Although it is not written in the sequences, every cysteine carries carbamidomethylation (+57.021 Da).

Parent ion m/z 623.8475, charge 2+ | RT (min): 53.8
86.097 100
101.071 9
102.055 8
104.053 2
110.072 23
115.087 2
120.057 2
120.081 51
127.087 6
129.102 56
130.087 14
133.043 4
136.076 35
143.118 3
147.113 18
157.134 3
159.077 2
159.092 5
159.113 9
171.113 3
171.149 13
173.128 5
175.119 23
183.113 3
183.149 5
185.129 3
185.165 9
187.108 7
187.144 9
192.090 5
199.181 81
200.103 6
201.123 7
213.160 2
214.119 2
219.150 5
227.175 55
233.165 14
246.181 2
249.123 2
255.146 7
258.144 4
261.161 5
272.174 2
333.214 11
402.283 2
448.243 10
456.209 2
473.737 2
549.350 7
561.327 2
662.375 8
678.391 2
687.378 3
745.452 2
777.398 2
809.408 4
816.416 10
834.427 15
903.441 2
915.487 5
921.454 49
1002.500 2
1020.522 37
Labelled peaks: 86.097 [immonium L/I]; 129.102 [y1-H2O+]; 130.087 [y1-NH3+]; 147.113 [y1+]; 159.113 [internal VS-CO]; 185.165 [internal LV-CO]; 187.108 [internal VS]; 199.181 [a2+]; 213.160 [internal LV]; 227.175 [b2+]; 246.181 [y2+]; 333.214 [y3+]; 448.243 [y4+]; 561.327 [y5+]; 662.375 [y6+]; 777.398 [y7+]; 816.416 [y8-H2O+]; 834.427 [y8+]; 903.441 [y9-H2O+]; 921.454 [y9+]; 1002.500 [y10-H2O+]; 1020.522 [y10+]
What it could be:
  LLVSGDTIDSVK - 99%
Chemical formula: C54H95N13O20
Calculated monoisotopic mass: 1245.6816 Da
Precursor mass error: -1.0 ppm
Matched intensity: 62%
Bond coverage: 10 of 11
Measured neutral mass: 1245.680 Da

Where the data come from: The sample was sourced from Dreissena polymorpha. Digested with trypsin. The experiment used Q Exactive as its mass spectrometer.